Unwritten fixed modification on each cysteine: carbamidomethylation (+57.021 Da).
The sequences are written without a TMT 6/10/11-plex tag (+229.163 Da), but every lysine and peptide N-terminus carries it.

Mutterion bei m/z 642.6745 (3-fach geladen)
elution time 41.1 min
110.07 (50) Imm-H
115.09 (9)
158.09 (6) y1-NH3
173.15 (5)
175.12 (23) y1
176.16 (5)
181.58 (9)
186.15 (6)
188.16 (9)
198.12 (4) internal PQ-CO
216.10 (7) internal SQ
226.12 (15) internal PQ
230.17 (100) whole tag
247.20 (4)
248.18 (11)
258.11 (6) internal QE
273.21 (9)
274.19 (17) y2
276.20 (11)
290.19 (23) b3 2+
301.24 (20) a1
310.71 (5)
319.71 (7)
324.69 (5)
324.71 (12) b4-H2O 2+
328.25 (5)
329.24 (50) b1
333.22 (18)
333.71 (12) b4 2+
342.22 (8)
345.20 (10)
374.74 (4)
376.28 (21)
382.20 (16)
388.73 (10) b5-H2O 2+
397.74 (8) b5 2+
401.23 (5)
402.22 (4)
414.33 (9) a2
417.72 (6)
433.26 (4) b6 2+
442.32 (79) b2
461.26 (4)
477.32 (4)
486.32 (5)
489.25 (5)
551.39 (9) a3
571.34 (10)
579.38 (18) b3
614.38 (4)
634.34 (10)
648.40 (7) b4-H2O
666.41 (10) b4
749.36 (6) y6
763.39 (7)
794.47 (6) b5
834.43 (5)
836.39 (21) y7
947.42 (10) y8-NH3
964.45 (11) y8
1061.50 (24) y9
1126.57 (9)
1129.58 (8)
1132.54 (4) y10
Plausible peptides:
1. VLHSQAPQSSMQEVR [99%]
Modified residues: only the fixed ones; Elemental formula: C78[13C]4H137N24[15N]O26S; Theoretical neutral mass: 1924.9992 Da; Error: +1.3 ppm; Bonds covered: 11 of 14; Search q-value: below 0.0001; Observed mass: 1925.002 Da; Order not shown by the fragments: S10-E13

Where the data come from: Species: Mus musculus. The study asks how loss of the kinases NDR1 and NDR2 in neurons affects brain proteostasis, endocytosis and autophagy. Hippocampi from five neuron-specific Ndr1/2 double knockout mice and five control littermates at postnatal day 20 were TMT 10-plex labelled and analysed for total proteome and phosphoproteome. Only two runs are deposited: one high-pH fraction of the total proteome acquired with two fragmentation methods. Conditions of this sample: strain: C57BL/6J background; material: hippocampus; time: postnatal day 20; extract: total proteome (phospho-enrichment flow-through), high-pH reversed-phase fraction; tmt mix: 5 control and 5 Ndr1/2 double knockout hippocampi; fraction: high-pH fraction 4. Digestion enzyme: trypsin. For these measurements the instrument was Orbitrap Eclipse and fragmentation was done by HCD.